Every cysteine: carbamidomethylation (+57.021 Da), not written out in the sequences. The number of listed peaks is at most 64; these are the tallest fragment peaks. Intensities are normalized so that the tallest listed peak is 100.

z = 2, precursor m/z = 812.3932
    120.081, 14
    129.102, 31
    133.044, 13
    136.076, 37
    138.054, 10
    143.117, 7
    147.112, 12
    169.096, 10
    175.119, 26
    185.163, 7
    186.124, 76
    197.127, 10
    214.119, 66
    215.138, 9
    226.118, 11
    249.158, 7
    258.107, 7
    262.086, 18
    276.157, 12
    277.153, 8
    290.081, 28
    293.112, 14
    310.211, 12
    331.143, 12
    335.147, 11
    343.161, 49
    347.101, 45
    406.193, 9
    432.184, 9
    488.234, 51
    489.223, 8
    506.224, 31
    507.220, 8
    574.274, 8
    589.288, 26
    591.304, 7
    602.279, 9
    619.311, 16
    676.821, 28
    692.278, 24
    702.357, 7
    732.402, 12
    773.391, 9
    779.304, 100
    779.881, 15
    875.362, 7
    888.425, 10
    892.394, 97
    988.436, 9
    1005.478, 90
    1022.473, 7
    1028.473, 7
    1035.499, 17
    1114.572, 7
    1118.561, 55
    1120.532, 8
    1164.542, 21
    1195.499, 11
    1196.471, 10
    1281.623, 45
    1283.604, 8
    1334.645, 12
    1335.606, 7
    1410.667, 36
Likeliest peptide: NVEYLLLSNNECR (0.99)
Precursor error: -0.3 ppm | Bond coverage: 9 of 12 | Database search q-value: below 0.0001 | From protein: Insulin-like growth factor binding protein, acid labile subunit (A0A8C4ISS9) | Residues: 485-497 | Species: Dicentrarchus labrax | Observed mass: 1622.772 Da | Order not shown by the fragments: N1-V2, N9-E11
Annotation:
175.119,y1+
335.147,y2+
692.278,y5+
779.304,y6+
892.394,y7+
1005.478,y8+
1118.561,y9+
1281.623,y10+
1410.667,y11+
214.119,b2+
343.161,b3+
506.224,b4+
619.311,b5+
875.362,y7-NH3+
602.279,b5-NH3+
186.124,a2+
249.158,internal YL-CO
277.153,internal YL
293.112,internal EY
133.044,Imm-C(cam)
136.076,Imm-Y
Further peaks fit a co-eluting peptide: CEGIEFDAITPDEK (2+), giving y1+ 147.112, y2+ 276.157, b2+ 290.081, b3+ 347.101, y4+ 488.234, y8+ 888.425, y9+ 1035.499, y10+ 1164.542, y12+ 1334.645

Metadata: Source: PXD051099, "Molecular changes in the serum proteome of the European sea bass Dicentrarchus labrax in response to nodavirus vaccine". Species of origin: Dicentrarchus labrax. Sample details: material: blood serum. Proteins were subjected to digestion with trypsin. Instrument used: Orbitrap Exploris 480.